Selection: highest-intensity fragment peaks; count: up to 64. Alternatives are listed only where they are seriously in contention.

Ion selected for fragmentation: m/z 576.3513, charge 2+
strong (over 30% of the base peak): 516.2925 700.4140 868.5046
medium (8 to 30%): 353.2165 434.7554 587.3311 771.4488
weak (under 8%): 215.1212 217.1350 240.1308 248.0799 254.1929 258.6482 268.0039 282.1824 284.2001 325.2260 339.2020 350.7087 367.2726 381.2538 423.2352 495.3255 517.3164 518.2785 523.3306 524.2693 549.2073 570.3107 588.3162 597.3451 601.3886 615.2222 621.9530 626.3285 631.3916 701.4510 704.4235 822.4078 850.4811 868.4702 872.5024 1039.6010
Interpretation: LGIPAIAPFPR (high)
Elemental formula: C56H90N14O12 | Backbone bonds with an ion: 5 of 10 | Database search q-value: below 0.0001 | Neutral mass: 1150.688 Da | Order taken from the database: L1-I3, P8-R11
What each peak is:
  282.18 internal-IPA
  284.20 b3
  339.20 internal-GIPA
  350.71 y6++
  353.22 internal-PAIA
  381.25 b4
  434.76 y8++
  516.29 y4
  570.31 y5-NH3
  587.33 y5
  700.41 y6
  771.45 y7
  868.50 y8

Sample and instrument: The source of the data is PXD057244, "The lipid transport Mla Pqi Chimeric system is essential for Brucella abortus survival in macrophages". Species of origin: Brucella abortus. Sample conditions: material: cell lysate; extract: Strep-tag affinity pull-down of MpcA (MagStrep XT beads). Digestion enzyme: trypsin. Spectra from timsTOF Pro.